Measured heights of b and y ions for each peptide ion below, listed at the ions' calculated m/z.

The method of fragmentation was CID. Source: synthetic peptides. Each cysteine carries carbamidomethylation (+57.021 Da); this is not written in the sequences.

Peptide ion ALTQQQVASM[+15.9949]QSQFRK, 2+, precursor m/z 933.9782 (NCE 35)
286.176	1	b3
303.214	5	y2
414.235	2	b4
450.282	16	y3
514.253	3	y8^2
542.293	13	b5
578.341	12	y4
599.306	3	y10^2
663.335	4	y11^2
665.373	32	y5
670.352	11	b6
727.364	13	y12^2
769.420	27	b7
791.394	16	y13^2
793.432	30	y6
840.457	20	b8
841.918	66	y14^2
860.925	17	b15^2
898.460	18	y15^2
927.489	1	b9
940.467	7	y7
1027.499	64	y8
1074.525	4	b10
1098.536	100	y9
1197.604	44	y10
1202.583	4	b11
1289.615	4	b12
1325.663	32	y11
1417.674	5	b13
1453.722	16	y12
1564.742	6	b14
1581.780	2	y13
1682.828	1	y14
1720.844	2	b15

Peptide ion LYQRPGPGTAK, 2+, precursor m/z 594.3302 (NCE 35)
218.150	9	y2
237.140	1	y5^2
277.155	12	b2
314.177	1	y7^2
319.198	6	y3
358.198	1	b6^2
376.219	2	y4
392.227	4	y8^2
405.213	4	b3
435.235	2	b8^2
456.257	40	y9^2
473.272	15	y5
485.759	11	b9^2
521.277	20	b10^2
530.293	26	y6
537.788	57	y10^2
561.314	100	b4
627.346	96	y7
658.367	2	b5
715.389	17	b6
783.447	39	y8
812.441	4	b7
869.463	11	b8
911.506	45	y9
970.510	28	b9
1041.548	61	b10
1074.569	4	y10

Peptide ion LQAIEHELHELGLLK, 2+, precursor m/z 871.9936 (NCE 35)
260.197	6	y2
313.187	23	b3
373.281	10	y3
405.248	5	y7^2
411.211	3	b7^2
426.271	12	b4
430.302	36	y4
526.311	10	y9^2
536.283	17	b9^2
543.386	26	y5
555.314	13	b5
594.840	28	y10^2
600.804	49	b10^2
657.346	28	b11^2
659.362	22	y11^2
672.429	42	y6
685.857	85	b12^2
692.373	20	b6
715.904	61	y12^2
742.399	100	b13^2
751.422	76	y13^2
798.941	90	b14^2
809.488	57	y7
815.452	59	y14^2
821.415	67	b7
922.572	40	y8
934.499	25	b8
1051.615	32	y9
1071.558	38	b9
1188.674	97	y10
1200.601	41	b10
1313.685	33	b11
1317.716	48	y11
1370.706	17	b12
1430.800	20	y12
1483.790	30	b13
1501.837	20	y13
1596.874	26	b14

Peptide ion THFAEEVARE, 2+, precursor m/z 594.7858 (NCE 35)
239.114	37	b2
304.162	3	y2
358.156	1	b6^2
375.199	6	y3
386.182	25	b3
443.209	1	b8^2
457.219	6	b4
474.267	8	y4
521.259	30	b9^2
544.262	14	y9^2
586.262	23	b5
603.310	9	y5
715.305	5	b6
732.352	15	y6
803.389	47	y7
814.373	5	b7
885.410	5	b8
950.458	100	y8
1041.511	1	b9
1087.517	1	y9

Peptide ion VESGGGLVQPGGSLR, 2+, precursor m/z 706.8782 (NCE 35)
229.118	1	b2
288.203	1	y2
316.150	1	b3
373.172	1	b4
375.235	1	y3
407.233	1	y8^2
430.193	1	b5
432.257	2	y4
463.775	1	y9^2
487.215	1	b6
489.278	2	y5
492.285	1	y10^2
520.796	1	y11^2
549.307	1	y12^2
586.331	100	y6
592.823	21	y13^2
600.299	14	b7
657.344	2	y14^2
699.367	1	b8
714.389	52	y7
813.458	39	y8
827.426	43	b9
924.479	1	b10
926.542	6	y9
981.500	1	b11
983.563	6	y10
1038.521	1	b12
1040.585	4	y11
1097.606	4	y12
1125.553	1	b13
1184.638	7	y13
1238.638	2	b14
1313.681	1	y14

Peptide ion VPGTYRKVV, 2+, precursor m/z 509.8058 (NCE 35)
197.128	1	b2
217.155	1	y2
251.179	1	y4^2
254.150	1	b3
332.711	1	y5^2
345.250	1	y3
355.198	1	b4
383.235	1	y6^2
401.732	9	b7^2
411.745	6	y7^2
451.266	25	b8^2
460.272	100	y8^2
501.351	22	y4
518.261	1	b5
664.414	3	y5
674.362	1	b6
765.462	1	y6
802.457	2	b7
822.483	9	y7
901.525	1	b8
919.536	2	y8

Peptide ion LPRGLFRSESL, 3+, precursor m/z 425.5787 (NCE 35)
132.102	3	y1
184.126	1	b3^2
211.144	1	b2
212.637	1	b4^2
219.134	4	y2
269.179	1	b5^2
296.158	1	y5^2
342.713	1	b6^2
348.177	1	y3
367.245	1	b3
369.693	1	y6^2
420.764	1	b7^2
424.267	1	b4
426.235	1	y7^2
435.209	1	y4
464.280	1	b8^2
528.801	15	b9^2
532.796	1	y9^2
537.351	1	b5
572.317	100	b10^2
581.322	19	y10^2
591.310	1	y5
684.419	1	b6
738.378	1	y6

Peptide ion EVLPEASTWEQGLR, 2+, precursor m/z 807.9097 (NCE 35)
229.118	1	b2
288.203	1	y2
342.202	2	b3
345.224	2	y3
439.255	1	b4
445.230	1	y7^2
473.283	3	y4
488.746	1	y8^2
524.265	1	y9^2
568.298	1	b5
588.786	1	y10^2
602.326	6	y5
637.312	100	y11^2
639.335	4	b6
693.854	28	y12^2
726.367	1	b7
743.388	1	y13^2
788.405	6	y6
827.415	1	b8
889.453	6	y7
976.485	12	y8
1013.494	2	b9
1047.522	7	y9
1142.536	1	b10
1176.564	1	y10
1270.595	1	b11
1273.617	24	y11
1327.616	1	b12
1386.701	1	y12
1440.701	1	b13

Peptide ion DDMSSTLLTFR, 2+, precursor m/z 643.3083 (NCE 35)
231.061	3	b2
322.187	40	y2
325.205	2	y5^2
362.102	12	b3
419.245	1	y7^2
423.235	96	y3
449.134	18	b4
462.761	1	y8^2
528.281	25	y9^2
536.166	100	b5
536.319	100	y4
637.213	2	b6
649.403	28	y5
750.297	71	b7
750.451	71	y6
837.483	37	y7
863.382	54	b8
924.515	48	y8
964.429	32	b9
1055.555	7	y9
1111.498	5	b10

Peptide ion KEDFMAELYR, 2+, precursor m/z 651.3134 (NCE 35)
258.145	14	b2
326.144	4	b5^2
326.177	4	y5^2
338.182	13	y2
373.172	29	b3
391.697	26	y6^2
426.184	11	b7^2
451.266	41	y3
465.231	19	y7^2
482.726	18	b8^2
520.240	74	b4
564.258	24	b9^2
580.309	83	y4
587.266	100	y9^2
651.281	2	b5
651.346	2	y5
722.318	19	b6
782.387	42	y6
851.360	13	b7
929.455	46	y7
964.444	12	b8
1044.482	60	y8
1127.508	29	b9
1173.525	73	y9